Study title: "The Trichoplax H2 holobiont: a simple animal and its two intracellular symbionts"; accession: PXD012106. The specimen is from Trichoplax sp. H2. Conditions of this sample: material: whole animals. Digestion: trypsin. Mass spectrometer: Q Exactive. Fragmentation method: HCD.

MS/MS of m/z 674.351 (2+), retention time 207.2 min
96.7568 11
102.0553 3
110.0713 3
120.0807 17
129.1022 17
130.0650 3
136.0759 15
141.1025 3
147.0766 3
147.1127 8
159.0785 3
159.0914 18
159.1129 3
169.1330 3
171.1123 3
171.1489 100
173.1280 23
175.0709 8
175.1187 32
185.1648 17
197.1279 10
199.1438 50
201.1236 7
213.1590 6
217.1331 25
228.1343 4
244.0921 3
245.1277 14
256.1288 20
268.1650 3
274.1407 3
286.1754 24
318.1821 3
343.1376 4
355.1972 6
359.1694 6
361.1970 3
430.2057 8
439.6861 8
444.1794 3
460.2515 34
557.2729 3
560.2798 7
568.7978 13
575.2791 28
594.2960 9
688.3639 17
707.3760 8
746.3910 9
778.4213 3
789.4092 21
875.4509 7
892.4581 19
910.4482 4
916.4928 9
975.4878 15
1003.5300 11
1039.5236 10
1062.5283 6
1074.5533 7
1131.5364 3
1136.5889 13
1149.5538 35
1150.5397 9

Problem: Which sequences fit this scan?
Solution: SSVASGLANSLWR (0.99)

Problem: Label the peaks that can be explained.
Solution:
a2: 147.0766
Imm-W: 159.0914
b2: 175.0709
y1: 175.1187
b3-H2O: 256.1288
b3: 274.1407
y2: 361.1970
y6: 746.3910
y8: 916.4928
y9: 1003.5300
Probable second peptide in the scan: VIPFNAIQAGYR [z=2] - b2 213.1590, y5 594.2960, y7 778.4213, y8 892.4581, y9 1039.5236, y10 1136.5889